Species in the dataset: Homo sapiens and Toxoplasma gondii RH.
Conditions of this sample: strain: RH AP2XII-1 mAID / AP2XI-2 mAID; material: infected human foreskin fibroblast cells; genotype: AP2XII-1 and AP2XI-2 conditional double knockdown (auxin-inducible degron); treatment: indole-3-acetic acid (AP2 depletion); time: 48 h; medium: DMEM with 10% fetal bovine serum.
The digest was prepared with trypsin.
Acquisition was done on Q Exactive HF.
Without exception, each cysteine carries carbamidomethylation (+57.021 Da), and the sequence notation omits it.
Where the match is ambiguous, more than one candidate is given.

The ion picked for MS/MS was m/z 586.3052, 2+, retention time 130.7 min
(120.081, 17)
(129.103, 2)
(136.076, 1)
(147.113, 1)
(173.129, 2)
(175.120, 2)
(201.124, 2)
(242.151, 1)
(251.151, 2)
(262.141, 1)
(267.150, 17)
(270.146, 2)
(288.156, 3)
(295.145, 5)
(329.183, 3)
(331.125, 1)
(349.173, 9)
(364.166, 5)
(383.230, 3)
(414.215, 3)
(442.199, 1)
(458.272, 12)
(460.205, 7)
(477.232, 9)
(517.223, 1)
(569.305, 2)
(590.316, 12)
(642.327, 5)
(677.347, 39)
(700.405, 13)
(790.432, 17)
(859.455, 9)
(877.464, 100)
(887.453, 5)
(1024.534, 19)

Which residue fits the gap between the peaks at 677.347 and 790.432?
Delta = 113.085; match: leucine or isoleucine (L/I) (residue mass 113.084).

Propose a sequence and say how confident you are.
FFSLSLQSDK
Match confidence: 99%

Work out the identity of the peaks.
imm. F 120.081, y1-H2O 129.103, y1 147.113, int(SL-CO) 173.129, int(SL) 201.124, int(LQ) 242.151, y2 262.141, a2 267.150, int(SLS-H2O) 270.146, int(SLS) 288.156, b2 295.145, int(SLQ) 329.183, int(QSD) 331.125, y3 349.173, b3-H2O 364.166, y4-NH3 460.205, y4 477.232, y5 590.316, y6 677.347, y7 790.432, y8-H2O 859.455, y8 877.464, y9 1024.534

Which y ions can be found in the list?
y1, y2, y3, y4, y5, y6, y7, y8 and y9.

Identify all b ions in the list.
b2.